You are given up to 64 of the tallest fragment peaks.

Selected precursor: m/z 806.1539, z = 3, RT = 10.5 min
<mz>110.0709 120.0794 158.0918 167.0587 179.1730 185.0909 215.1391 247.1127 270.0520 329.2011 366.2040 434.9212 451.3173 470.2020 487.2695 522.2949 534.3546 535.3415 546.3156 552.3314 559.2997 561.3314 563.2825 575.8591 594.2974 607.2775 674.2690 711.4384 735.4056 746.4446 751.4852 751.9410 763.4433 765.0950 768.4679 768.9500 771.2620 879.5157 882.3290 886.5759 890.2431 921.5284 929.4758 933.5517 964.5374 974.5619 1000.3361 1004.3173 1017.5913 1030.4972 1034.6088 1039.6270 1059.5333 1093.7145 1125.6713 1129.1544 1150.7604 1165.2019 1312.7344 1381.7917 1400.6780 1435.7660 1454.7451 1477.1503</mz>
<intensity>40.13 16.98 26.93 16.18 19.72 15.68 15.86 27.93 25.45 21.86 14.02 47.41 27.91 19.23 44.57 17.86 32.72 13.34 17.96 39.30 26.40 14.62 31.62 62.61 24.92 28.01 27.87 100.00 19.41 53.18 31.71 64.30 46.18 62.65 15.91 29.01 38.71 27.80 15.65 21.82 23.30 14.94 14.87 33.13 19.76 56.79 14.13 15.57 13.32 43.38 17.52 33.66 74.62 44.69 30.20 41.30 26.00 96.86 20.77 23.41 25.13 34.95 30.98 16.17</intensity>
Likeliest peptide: [+304.2071]-K[+304.2071]GWLTINNIGIM[+15.9949]K[+304.2071], 90%
Mods: a TMTpro tag on the N-terminus, a TMTpro tag on K1, oxidation on M12 and a TMTpro tag on K13
Elemental formula: C92[13C]21H189N21[15N]6O27S
Error: -3.9 ppm
Backbone bonds with an ion: 4 of 12
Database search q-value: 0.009
From protein: Dynamin-1 (DNM1, Q05193)
Position in protein: 523-535
Organism: Homo sapiens
Measured neutral mass: 2415.440 Da
Residues the ladder does not order: K1-L4, T5-I9, I11-M12
Peak identities: 451.3173 (y1) | 711.4384 (y3) | 768.4679 (y4) | 1093.7145 (b4) | 534.3546 (y2-64) | 974.5619 (b12-18^2+)

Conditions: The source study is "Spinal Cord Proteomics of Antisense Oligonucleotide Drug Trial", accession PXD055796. Material from Homo sapiens was analysed. Sample conditions: run type: fraction series; material: spinal cord tissue; extract: high-pH reversed-phase peptide fraction; fraction: 62. Digestion of the proteins employed trypsin. Spectra were acquired by HCD fragmentation; the instrument was Orbitrap Astral.